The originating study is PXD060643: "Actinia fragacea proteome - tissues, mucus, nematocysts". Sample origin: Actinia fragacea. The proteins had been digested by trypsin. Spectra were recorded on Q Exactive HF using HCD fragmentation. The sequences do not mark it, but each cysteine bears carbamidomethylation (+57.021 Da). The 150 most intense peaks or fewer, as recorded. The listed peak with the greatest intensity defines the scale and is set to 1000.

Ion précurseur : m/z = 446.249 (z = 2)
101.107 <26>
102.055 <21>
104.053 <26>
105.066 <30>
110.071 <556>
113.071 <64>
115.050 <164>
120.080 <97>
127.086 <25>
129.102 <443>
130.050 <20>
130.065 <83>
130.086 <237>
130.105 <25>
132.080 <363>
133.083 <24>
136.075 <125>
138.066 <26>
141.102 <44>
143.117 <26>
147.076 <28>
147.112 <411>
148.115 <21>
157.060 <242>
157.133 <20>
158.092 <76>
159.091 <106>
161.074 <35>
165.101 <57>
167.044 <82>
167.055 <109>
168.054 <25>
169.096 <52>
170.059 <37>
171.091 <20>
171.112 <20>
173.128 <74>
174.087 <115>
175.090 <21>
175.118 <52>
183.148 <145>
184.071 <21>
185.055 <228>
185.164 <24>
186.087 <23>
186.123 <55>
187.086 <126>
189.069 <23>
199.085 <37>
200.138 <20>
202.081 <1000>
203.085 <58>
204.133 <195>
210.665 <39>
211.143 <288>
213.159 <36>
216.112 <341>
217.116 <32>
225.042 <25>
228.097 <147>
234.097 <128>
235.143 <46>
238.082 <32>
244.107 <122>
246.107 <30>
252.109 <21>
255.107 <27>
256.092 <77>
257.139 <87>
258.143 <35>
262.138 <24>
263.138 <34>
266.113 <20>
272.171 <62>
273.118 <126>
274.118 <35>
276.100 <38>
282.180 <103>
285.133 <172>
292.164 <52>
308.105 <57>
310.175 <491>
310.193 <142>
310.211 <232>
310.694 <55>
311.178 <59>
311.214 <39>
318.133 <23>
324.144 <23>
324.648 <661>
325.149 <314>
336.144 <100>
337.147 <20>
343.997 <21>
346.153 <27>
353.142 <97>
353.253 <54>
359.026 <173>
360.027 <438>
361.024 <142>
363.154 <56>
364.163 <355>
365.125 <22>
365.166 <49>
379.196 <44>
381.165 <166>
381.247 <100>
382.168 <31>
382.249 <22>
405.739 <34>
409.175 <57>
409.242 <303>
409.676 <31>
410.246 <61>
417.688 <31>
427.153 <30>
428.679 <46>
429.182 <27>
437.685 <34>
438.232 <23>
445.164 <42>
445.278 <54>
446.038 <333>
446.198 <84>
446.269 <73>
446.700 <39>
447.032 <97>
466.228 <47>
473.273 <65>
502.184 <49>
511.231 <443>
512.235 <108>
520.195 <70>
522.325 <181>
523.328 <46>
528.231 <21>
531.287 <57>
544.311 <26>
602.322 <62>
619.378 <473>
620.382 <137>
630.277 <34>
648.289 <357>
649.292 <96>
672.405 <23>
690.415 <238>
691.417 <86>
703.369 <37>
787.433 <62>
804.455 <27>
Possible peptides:
#1 SNAPIVYK, 99%
Modifications: none
Monoisotopic mass: 890.4862 Da
Matched intensity: 37%
Backbone bonds with an ion: 7 of 7
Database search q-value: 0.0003
Protein match: Lipoxygenase homology domain-containing protein 1-like (LOC116288379, A0A6P8HEM2)
Location: 116-123
Measured neutral mass: 890.483 Da
Order not fixed by the main ion series: none
Explained peaks:
- 202.081: b2
- 310.175: y2
- 619.378: y5
- 129.102: y1-H2O
- 147.112: y1
- 409.242: y3
- 690.415: y6
- 130.086: y1-NH3
- 310.211: int PIV
- 185.055: b2-NH3
- 522.325: y4
- 310.193: y5^2
- 620.382: y5 iso1
- 273.118: b3
- 136.075: Y immonium
- 174.087: a2
- 282.180: int API
- 381.247: int APIV
- 353.142: b4-NH3
- 691.417: y6 iso1
- 256.092: b3-NH3
- 473.273: int PIVY
- 787.433: y7-NH3
- 410.246: y3 iso1
- 203.085: b2 iso1
- 310.694: y5^2 iso1
- 292.164: y2-H2O
- 466.228: b5-NH3
- 523.328: y4 iso1
- 311.214: int PIV iso1
- 804.455: y7
- 255.107: b3-H2O
- 101.107: K immonium
- 382.249: int APIV iso1
- 184.071: b2-H2O
- 148.115: y1 iso1
- 175.090: a2 iso1